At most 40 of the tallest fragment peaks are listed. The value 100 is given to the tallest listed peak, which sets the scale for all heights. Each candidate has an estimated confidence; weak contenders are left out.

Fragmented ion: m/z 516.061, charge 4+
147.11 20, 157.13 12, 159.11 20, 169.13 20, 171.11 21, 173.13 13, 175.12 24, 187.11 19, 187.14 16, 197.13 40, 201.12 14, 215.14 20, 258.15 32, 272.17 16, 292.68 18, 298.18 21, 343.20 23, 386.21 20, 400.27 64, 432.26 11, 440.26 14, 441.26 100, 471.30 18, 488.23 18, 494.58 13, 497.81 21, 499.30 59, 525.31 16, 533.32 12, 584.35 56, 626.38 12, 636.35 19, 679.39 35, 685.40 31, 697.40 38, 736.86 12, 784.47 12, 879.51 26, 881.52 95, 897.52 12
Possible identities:
1) RTQLPTLSVALPVTPSKPR (prob. 0.99)
Modified residues: none | Elemental formula: C92H161N27O26 | Matched intensity: 91% | Bonds covered: 14 of 18 | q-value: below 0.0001 | From protein: HECT-type E3 ubiquitin transferase (HUWE1, X2JF73) | Position in protein: 4295-4313 | Observed mass: 2060.215 Da
Ion assignments:
175.12	y1
272.17	y2
400.27	y3
584.35	y5
292.68	y5++
685.40	y6
343.20	y6++
784.47	y7
881.52	y8
441.26	y8++
497.81	y9++
533.32	y10++
626.38	y12++
386.21	b3
499.30	b4
697.40	b6
897.52	b8
432.26	y8-H2O++
679.39	b6-H2O
879.51	b8-H2O
440.26	b8-H2O++
525.31	b10-H2O++
471.30	a4
159.11	int. SV-CO
169.13	int. PV-CO
171.11	int. VA
173.13	int. LS-CO
187.11	int. SV
187.14	int. TL-CO
197.13	int. PV
201.12	int. LS
215.14	int. TL
258.15	int. SVA
298.18	int. PVT

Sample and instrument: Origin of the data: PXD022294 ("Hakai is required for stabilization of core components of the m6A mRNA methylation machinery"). Sample organism: Drosophila melanogaster. Sample details: strain: S2R+; material: cells; genotype: control knockdown (lacZ dsRNA). Proteins were proteolysed with trypsin. Acquisition details: instrument Q Exactive Plus, fragmentation HCD.